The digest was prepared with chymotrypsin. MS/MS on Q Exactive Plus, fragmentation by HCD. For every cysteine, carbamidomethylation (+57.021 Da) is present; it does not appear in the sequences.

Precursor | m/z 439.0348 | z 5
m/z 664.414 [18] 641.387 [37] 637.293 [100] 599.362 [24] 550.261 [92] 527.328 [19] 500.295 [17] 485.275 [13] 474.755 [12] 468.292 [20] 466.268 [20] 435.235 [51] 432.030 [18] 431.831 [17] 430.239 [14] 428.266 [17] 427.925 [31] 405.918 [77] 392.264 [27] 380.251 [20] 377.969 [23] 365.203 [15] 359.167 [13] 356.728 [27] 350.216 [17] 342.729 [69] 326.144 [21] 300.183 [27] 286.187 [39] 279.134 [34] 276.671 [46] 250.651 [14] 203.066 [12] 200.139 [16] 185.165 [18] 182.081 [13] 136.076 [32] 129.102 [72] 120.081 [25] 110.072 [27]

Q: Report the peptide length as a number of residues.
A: 20 amino acid residues.

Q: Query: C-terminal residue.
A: Tyrosine [Y].

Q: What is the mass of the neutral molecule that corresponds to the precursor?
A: Applying (m/z − 1.00728) × 5 yields 2190.138 Da.

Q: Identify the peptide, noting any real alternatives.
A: SGRKAVIVKNIDDGTSDRPY [0.99]

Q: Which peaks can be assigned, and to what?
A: 136.076 is imm(Y), 182.081 is y1, 200.139 is internal-KA, 203.066 is internal-SD, 250.651 is b5 2+, 279.134 is y2, 300.183 is b6 2+, 356.728 is b7 2+, 359.167 is internal-SDR, 427.925 is b12 3+, 435.235 is y3, 466.268 is b13 3+, 485.275 is b14 3+, 500.295 is b5, 527.328 is b10 2+, 550.261 is y4, 599.362 is b6, 637.293 is y5, 641.387 is b12 2+

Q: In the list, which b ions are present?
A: b5, b6, b7, b10, b12, b13 and b14.

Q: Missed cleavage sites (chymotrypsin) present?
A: Zero.

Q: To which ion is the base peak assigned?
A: Assignment for m/z 637.293: y5, i.e. the last 5 residues (SDRPY), charge 1+.